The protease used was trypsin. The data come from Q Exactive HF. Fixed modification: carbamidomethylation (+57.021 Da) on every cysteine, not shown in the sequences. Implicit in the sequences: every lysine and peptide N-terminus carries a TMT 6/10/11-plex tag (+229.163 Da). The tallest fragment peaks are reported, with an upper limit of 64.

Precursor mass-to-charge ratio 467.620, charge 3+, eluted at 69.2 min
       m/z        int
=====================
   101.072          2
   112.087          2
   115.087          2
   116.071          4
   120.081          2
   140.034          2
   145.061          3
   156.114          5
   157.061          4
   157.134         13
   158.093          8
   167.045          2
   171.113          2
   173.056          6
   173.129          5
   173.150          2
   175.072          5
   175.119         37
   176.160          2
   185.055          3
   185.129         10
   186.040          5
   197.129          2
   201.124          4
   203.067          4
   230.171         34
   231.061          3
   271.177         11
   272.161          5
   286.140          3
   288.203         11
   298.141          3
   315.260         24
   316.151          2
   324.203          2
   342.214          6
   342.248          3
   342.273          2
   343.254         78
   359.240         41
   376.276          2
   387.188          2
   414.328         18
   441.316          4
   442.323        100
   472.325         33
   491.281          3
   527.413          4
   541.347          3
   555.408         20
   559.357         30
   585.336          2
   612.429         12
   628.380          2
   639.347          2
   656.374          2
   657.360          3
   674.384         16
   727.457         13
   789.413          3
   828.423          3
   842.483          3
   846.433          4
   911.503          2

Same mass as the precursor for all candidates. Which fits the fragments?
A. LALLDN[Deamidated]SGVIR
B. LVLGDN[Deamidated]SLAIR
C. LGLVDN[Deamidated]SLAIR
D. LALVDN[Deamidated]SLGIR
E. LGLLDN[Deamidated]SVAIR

B, LVLGDN[Deamidated]SLAIR.

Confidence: 90%
Annotation: 112.087 (immonium R-NH3), 145.061 (internal GD-CO), 157.134 (internal LA-CO), 158.093 (y_1-NH3), 171.113 (internal LG), 173.056 (internal GD), 173.129 (internal SL-CO), 175.072 (internal N[Deamidated]S-CO), 175.119 (y_1), 185.055 (internal N[Deamidated]S-H2O), 185.129 (internal LA), 201.124 (internal SL), 203.067 (internal N[Deamidated]S), 230.171 (cleaved tag), 231.061 (internal DN[Deamidated]), 271.177 (y_2-NH3), 272.161 (internal SLA), 286.140 (internal LGD), 288.203 (y_2), 298.141 (internal N[Deamidated]SL-H2O), 315.260 (a_1), 316.151 (internal N[Deamidated]SL), 342.214 (y_3-NH3), 343.254 (b_1), 359.240 (y_3), 387.188 (internal N[Deamidated]SLA), 414.328 (a_2), 442.323 (b_2), 472.325 (y_4), 527.413 (a_3), 541.347 (y_5-H2O), 555.408 (b_3), 559.357 (y_5), 612.429 (b_4), 656.374 (y_6-H2O), 657.360 (y_6-NH3), 674.384 (y_6), 727.457 (b_5), 789.413 (y_7), 828.423 (y_8-H2O), 842.483 (b_6), 846.433 (y_8), 911.503 (b_7-H2O)